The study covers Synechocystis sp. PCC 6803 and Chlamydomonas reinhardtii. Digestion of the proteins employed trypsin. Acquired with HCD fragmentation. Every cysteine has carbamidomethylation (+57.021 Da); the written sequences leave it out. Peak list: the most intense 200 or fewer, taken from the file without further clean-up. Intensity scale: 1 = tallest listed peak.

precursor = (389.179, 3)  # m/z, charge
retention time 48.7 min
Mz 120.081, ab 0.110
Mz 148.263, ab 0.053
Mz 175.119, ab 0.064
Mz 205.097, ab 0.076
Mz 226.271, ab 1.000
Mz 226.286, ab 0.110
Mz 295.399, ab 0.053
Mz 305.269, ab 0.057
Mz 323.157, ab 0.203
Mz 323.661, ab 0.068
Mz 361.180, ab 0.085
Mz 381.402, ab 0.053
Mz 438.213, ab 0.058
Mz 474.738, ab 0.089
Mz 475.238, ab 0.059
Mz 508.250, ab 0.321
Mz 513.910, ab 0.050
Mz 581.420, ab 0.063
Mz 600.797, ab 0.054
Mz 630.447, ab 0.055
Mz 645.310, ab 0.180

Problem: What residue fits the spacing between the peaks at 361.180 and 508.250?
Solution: The observed gap, 147.070, agrees with the residue mass of phenylalanine (F), 147.068.

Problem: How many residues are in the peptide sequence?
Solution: Its length is 10 residues.

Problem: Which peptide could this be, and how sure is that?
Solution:
1. GCGFVHFADR - high, 99%

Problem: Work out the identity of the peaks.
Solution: [(120.081, "imm. F"), (175.119, "y1"), (323.157, "y5(2+)"), (323.661, "y5(2+) 13C"), (361.180, "y3"), (474.738, "y8(2+)"), (475.238, "y8(2+) 13C"), (508.250, "y4"), (645.310, "y5")]

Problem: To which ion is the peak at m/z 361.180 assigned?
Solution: The annotation at m/z 361.180 is y3, which stands for the last 3 residues (ADR), charge 1+.

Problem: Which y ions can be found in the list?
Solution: y1, y3, y4, y5 and y8.